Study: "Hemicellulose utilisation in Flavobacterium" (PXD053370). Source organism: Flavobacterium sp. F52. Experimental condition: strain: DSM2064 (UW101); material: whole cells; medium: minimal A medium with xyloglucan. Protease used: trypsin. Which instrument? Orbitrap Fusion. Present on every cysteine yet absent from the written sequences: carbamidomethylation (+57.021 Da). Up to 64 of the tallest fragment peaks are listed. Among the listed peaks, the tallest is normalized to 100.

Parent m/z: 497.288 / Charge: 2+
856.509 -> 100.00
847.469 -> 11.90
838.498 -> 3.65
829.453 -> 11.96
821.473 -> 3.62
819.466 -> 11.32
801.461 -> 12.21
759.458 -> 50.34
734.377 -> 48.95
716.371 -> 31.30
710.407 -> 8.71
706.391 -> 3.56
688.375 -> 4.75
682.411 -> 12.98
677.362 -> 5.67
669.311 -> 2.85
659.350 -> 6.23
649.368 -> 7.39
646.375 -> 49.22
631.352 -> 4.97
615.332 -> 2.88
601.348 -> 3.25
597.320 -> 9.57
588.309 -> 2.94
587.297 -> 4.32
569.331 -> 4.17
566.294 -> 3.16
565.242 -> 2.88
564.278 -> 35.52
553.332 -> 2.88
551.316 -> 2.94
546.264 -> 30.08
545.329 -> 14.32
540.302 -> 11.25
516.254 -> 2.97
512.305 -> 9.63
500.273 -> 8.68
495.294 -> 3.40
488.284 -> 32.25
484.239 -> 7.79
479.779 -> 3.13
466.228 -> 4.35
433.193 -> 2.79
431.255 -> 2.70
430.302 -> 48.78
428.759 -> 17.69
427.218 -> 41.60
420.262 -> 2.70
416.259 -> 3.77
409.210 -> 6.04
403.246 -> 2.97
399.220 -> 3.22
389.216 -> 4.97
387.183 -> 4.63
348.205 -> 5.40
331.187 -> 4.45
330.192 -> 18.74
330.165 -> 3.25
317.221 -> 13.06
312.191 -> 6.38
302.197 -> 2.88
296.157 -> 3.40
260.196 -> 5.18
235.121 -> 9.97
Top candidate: HPLTDIGLK (0.99)
Mods: none
Molecular formula: C45H76N12O13
Bonds covered: 8 of 8
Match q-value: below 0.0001
Labelled peaks:
856.509 -> 100.00 "y8"
847.469 -> 11.90 "b8"
838.498 -> 3.65 "y8-H2O"
829.453 -> 11.96 "b8-H2O"
821.473 -> 3.62 "none"
819.466 -> 11.32 "a8"
801.461 -> 12.21 "none"
759.458 -> 50.34 "y7"
734.377 -> 48.95 "b7"
716.371 -> 31.30 "b7-H2O"
710.407 -> 8.71 "none"
706.391 -> 3.56 "a7"
688.375 -> 4.75 "none"
682.411 -> 12.98 "none"
677.362 -> 5.67 "b6"
669.311 -> 2.85 "none"
659.350 -> 6.23 "b6-H2O"
649.368 -> 7.39 "a6"
646.375 -> 49.22 "y6"
631.352 -> 4.97 "none"
615.332 -> 2.88 "none"
601.348 -> 3.25 "none"
597.320 -> 9.57 "internal-PLTDIG"
588.309 -> 2.94 "none"
587.297 -> 4.32 "none"
569.331 -> 4.17 "none"
566.294 -> 3.16 "none"
565.242 -> 2.88 "none"
564.278 -> 35.52 "b5"
553.332 -> 2.88 "none"
551.316 -> 2.94 "none"
546.264 -> 30.08 "b5-H2O"
545.329 -> 14.32 "y5"
540.302 -> 11.25 "internal-PLTDI"
516.254 -> 2.97 "none"
512.305 -> 9.63 "none"
500.273 -> 8.68 "none"
495.294 -> 3.40 "none"
488.284 -> 32.25 "p-H2O++"
484.239 -> 7.79 "none"
479.779 -> 3.13 "none"
466.228 -> 4.35 "none"
433.193 -> 2.79 "none"
431.255 -> 2.70 "none"
430.302 -> 48.78 "y4"
428.759 -> 17.69 "y8++"
427.218 -> 41.60 "internal-PLTD"
420.262 -> 2.70 "none"
416.259 -> 3.77 "none"
409.210 -> 6.04 "none"
403.246 -> 2.97 "none"
399.220 -> 3.22 "internal-DIGL"
389.216 -> 4.97 "none"
387.183 -> 4.63 "none"
348.205 -> 5.40 "b3"
331.187 -> 4.45 "none"
330.192 -> 18.74 "b3-H2O"
330.165 -> 3.25 "internal-LTD"
317.221 -> 13.06 "y3"
312.191 -> 6.38 "internal-PLT"
302.197 -> 2.88 "none"
296.157 -> 3.40 "none"
260.196 -> 5.18 "y2"
235.121 -> 9.97 "b2"